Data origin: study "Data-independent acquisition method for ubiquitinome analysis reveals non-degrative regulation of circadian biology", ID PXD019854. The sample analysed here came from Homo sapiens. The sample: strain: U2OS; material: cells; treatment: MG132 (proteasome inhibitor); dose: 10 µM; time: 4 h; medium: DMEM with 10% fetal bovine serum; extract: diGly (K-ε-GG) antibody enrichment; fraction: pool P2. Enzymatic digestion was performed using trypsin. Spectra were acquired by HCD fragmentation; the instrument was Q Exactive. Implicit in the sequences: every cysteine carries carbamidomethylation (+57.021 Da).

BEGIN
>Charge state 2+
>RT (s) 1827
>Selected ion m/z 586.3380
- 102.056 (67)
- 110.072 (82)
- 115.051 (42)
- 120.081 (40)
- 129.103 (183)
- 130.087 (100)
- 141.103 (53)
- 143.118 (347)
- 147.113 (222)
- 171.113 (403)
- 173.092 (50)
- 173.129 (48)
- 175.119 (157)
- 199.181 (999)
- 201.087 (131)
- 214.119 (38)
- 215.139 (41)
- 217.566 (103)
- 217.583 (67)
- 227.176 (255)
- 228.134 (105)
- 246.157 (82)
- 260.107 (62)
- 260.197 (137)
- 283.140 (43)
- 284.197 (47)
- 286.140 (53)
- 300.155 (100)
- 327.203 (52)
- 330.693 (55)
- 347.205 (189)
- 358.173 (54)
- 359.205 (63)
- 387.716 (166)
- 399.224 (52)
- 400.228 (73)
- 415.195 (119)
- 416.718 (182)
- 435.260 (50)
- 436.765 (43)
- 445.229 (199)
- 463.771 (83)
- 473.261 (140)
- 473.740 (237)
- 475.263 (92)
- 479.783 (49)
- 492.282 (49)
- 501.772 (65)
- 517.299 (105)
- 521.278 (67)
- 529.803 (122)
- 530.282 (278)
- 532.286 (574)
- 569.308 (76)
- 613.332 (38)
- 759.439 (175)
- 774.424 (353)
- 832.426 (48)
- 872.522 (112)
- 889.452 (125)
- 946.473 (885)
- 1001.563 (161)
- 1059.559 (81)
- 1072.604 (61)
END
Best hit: VAELK(+114.04)QELK [high, 99%]
Chemical formula: C51H90N14O17 | Monoisotopic mass: 1170.6608 Da | Species: Homo sapiens | Order not shown by the fragments: Q6-E7
Peak assignments:
y1: 147.11
y2: 260.20
y4: 517.30
y5: 759.44
y6: 872.52
y6 2+: 436.77
y7: 1001.56
y8: 1072.60
b2: 171.11
b3: 300.16
y1-H2O: 129.10
y1-NH3: 130.09
y7-H2O 2+: 492.28
a2: 143.12
int ELK(+114.04)Q: 613.33
immonium E: 102.06